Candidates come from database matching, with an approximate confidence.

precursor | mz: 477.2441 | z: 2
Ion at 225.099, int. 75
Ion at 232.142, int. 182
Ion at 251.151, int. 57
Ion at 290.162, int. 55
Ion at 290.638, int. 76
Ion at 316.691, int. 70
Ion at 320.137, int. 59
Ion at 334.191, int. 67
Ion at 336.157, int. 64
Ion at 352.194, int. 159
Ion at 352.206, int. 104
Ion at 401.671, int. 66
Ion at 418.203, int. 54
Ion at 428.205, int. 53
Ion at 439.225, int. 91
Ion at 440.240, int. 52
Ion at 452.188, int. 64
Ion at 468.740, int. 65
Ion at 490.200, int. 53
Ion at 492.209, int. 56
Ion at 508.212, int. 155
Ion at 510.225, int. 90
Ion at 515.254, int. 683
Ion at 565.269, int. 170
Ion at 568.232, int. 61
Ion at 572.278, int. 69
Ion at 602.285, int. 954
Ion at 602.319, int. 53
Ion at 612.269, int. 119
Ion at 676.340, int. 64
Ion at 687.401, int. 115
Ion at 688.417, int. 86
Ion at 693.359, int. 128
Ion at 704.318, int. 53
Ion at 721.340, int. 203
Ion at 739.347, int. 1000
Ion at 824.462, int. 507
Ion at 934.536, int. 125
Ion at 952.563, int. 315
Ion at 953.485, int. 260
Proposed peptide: TLHSPADGR, 0.99
Calculated mass: 952.4726 Da
Mass error: +1.1 ppm
Matched intensity: 52%
Bonds covered: 5 of 8
Precursor neutral mass: 952.474 Da
Termini: one end was not made by the enzyme
Order not fixed by the main ion series: T1-L2, A6-D7, G8-R9
Annotated peaks:
- internal-HS, 225.099
- y2, 232.142
- b3-H2O, 334.191
- b3, 352.194
- y4, 418.203
- b4, 439.225
- y5, 515.254
- y6, 602.285
- b7-H2O, 704.318
- y7-H2O, 721.340
- y7, 739.347

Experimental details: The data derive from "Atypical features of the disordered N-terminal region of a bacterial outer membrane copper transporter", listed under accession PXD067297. Sample species: Caulobacter vibrioides NA1000. Sample conditions: strain: NA1000; medium: PYE. Peptides were generated by digestion with trypsin. The spectra were recorded on timsTOF Pro.